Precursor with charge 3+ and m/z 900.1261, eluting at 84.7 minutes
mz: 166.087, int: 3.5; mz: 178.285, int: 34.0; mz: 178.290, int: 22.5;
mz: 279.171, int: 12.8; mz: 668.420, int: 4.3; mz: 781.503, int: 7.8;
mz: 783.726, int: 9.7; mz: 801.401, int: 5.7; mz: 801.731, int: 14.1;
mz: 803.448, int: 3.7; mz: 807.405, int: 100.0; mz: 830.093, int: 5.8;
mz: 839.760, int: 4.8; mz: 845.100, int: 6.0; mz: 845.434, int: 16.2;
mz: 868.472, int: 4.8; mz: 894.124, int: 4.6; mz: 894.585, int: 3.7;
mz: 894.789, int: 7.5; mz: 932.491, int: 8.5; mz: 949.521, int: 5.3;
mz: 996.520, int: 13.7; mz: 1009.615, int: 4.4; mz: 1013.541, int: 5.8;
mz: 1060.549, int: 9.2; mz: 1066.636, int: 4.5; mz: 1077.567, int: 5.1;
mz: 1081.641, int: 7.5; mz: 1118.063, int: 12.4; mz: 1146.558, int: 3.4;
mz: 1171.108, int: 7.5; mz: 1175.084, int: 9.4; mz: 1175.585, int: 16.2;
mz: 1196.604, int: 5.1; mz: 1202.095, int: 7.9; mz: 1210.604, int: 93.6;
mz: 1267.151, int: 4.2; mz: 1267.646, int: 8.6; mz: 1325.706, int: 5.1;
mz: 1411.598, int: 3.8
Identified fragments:
- 166.087: y1 +F
- 279.171: y2 +I
- 668.420: b6
- 781.503: b7 +I
- 894.585: b8 +L
- 1009.615: b9 +D
- 1066.636: b10 +G
- 803.448: b14^2
- 932.491: b16^2 +EE
- 996.520: b17^2 +Q
- 1060.549: b18^2 +Q
- 1118.063: b19^2 +D
- 1175.084: b20^2 +N
- 1210.604: b21^2 +A
- 1267.151: b22^2 +I
- 1202.095: b21-17^2
- 894.124: parent-18^3
- 1175.585: b20^2 M+1
- 1267.646: b22^2 M+1
Candidate peptides:
- KPMVLVILDGYGYREEQQDNAIF - confident
Mods: none | Elemental formula: C122H188N30O37S | Theoretical neutral mass: 2697.3472 Da | Precursor error: +3.4 ppm | Bonds covered: 13 of 22 | Protein match: 2,3-bisphosphoglycerate-independent phosphoglycerate mutase (gpmI, Q8XDE9) | Protein positions: 6-28 | Organism: Escherichia coli | Neutral mass: 2697.356 Da | Specificity: one end was not made by the enzyme

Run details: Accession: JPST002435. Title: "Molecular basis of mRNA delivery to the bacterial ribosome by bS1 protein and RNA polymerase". organism=Escherichia coli. Recorded for this sample: fraction: peptide SEC fraction 8. Protein cleavage by trypsin. The peptide ions were fragmented by HCD; the mass spectrometer was Orbitrap Fusion Lumos.